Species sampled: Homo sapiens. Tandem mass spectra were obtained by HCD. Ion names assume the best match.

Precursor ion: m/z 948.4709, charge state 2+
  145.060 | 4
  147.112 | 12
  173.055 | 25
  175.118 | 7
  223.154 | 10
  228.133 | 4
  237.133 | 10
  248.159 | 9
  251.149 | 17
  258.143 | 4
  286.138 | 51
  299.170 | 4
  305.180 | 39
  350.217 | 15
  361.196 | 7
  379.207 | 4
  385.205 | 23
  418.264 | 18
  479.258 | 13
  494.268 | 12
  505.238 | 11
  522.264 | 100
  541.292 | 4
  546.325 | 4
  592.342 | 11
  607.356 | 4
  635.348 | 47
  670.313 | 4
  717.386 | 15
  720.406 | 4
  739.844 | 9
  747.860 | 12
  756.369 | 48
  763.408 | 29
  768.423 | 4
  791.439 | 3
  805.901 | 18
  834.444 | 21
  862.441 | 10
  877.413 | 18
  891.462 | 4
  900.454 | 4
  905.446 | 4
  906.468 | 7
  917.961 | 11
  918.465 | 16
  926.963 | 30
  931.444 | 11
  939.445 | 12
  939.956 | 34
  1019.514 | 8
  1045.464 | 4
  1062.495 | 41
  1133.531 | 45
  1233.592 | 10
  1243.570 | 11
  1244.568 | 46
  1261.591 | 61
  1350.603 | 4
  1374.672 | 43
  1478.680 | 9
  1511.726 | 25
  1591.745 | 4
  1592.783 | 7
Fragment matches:
- y1 +K, 147.112
- y2 +T, 248.159
- y3 +G, 305.180
- y4 +I, 418.264
- y5 +Q, 546.325
- y7 +GN, 717.386
- y8 +C[+57.0215], 877.413
- y10 +GQ, 1062.495
- y11 +A, 1133.531
- y12 +Q, 1261.591
- y13 +I, 1374.672
- y14 +H, 1511.726
- y14^2, 756.369
- y15^2 +V, 805.901
- y16^2 +I, 862.441
- b1 +[+43.0058]-E, 173.055
- b2 +I, 286.138
- b3 +V, 385.205
- b4 +H, 522.264
- b5 +I, 635.348
- b6 +Q, 763.408
- b7 +A, 834.444
- b8 +G, 891.462
- b9 +Q, 1019.514
- b12 +C[+57.0215]GN, 1350.603
- b13 +Q, 1478.680
- b13^2, 739.844
- b14 +I, 1591.745
- y10-NH3, 1045.464
- y12-H2O, 1243.570
- y12-NH3, 1244.568
- y14-NH3^2, 747.860
- y15-H2O, 1592.783
- a1, 145.060
- a2, 258.143
- a4, 494.268
- a5, 607.356
- precursor-NH3^2, 939.956
- int. HI-CO, 223.154
- int. VH, 237.133
- int. HI, 251.149
- int. QIG, 299.170
- int. IVH, 350.217
- int. HIQ, 379.207
Top candidate: [+43.0058]-EIVHIQAGQC[+57.0215]GNQIGTK
Confidence: 99%
Also possible: none in contention
PTMs: carbamylation on the N-terminus and carbamidomethylation on C10
Monoisotopic mass: 1894.9319 Da
Organism: Homo sapiens
Stretches of unproven order: G11-N12